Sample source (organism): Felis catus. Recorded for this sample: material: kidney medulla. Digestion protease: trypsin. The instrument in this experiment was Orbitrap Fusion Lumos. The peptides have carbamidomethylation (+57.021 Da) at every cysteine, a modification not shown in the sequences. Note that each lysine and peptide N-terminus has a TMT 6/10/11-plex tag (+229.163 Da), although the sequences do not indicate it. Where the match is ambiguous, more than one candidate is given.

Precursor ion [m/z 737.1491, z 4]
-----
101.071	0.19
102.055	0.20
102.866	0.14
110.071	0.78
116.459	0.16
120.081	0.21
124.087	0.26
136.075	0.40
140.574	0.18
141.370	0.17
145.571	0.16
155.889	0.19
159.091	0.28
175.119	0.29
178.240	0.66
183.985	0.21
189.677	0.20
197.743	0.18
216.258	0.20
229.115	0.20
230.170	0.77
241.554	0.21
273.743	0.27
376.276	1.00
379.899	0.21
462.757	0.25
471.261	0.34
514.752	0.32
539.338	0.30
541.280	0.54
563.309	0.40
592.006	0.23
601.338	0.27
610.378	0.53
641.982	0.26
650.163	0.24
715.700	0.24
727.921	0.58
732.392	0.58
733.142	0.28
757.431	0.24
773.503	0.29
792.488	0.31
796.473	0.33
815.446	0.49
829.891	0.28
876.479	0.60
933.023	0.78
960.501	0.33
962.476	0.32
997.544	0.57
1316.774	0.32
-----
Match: AVTEQGHELSNEERNLLSVAYK
Assignment confidence: high, 90%
Mods: only the fixed ones; Elemental formula: C122[13C]8H211N33[15N]2O42; Monoisotopic mass: 2944.5660 Da; Matched intensity: 45%; Cleavages seen: 9 of 21; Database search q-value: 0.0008; Protein's organism: Felis catus; Order not fixed by the main ion series: A1-G6, S10-N15, S18-V19
Fragment assignments: 101.071 (imm(Q)) | 102.055 (imm(E)) | 110.071 (imm(H)) | 136.075 (imm(Y)) | 230.170 (cleaved tag) | 376.276 (y1) | 539.338 (y2) | 541.280 (b8++) | 610.378 (y3) | 641.982 (b15+++) | 796.473 (y5) | 815.446 (b6) | 876.479 (y13++) | 933.023 (y14++) | 962.476 (b15++) | 997.544 (y15++)